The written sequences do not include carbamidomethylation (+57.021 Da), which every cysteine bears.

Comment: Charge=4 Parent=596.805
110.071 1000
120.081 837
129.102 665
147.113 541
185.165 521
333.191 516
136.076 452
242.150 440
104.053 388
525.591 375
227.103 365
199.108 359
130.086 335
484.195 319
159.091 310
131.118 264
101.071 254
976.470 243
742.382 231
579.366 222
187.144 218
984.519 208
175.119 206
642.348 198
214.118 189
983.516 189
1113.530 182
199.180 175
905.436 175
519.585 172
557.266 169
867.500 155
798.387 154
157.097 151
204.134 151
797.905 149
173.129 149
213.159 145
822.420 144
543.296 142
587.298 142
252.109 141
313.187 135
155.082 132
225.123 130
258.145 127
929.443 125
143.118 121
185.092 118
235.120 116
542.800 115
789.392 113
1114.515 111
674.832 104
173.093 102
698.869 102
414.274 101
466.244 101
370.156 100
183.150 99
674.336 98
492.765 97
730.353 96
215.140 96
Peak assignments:
y(1) +K	147.113
y(2) +W	333.191
y(7)	905.436
y(8) +A	976.470
y(9) +H	1113.530
y(9)^2	557.266
y(12)^2 +GII	698.869
y(12)^3	466.244
y(13)^2 +S	742.382
y(16)^2 +DMQ	929.443
b(2) +LQ	242.150
b(3) +A	313.187
b(6) +TLD	642.348
y(1)-18	129.102
y(1)-17	130.086
y(14)-17^2	797.905
b(2)-17	225.123
int. SGI	258.145
imm Q	101.071
imm M	104.053
imm H	110.071
imm W	159.091
Suggested sequence: LQATLDMQSGIIHAAEEKDWK
Assignment confidence: 99%
Monoisotopic mass: 2383.1842 Da
Share of listed intensity explained: 44%
Backbone bonds with an ion: 11 of 20
Protein's organism: Homo sapiens
Precursor neutral mass: 2383.191 Da
Order not fixed by the main ion series: L1-Q2, T4-L5, M7-Q8, G10-I12, A15-D19

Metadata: Taxonomy: Homo sapiens. Recorded for this sample: strain: VCaP; material: prostate cancer cell line. Digested with trypsin. Fragmentation by HCD; spectra measured on Q Exactive Plus.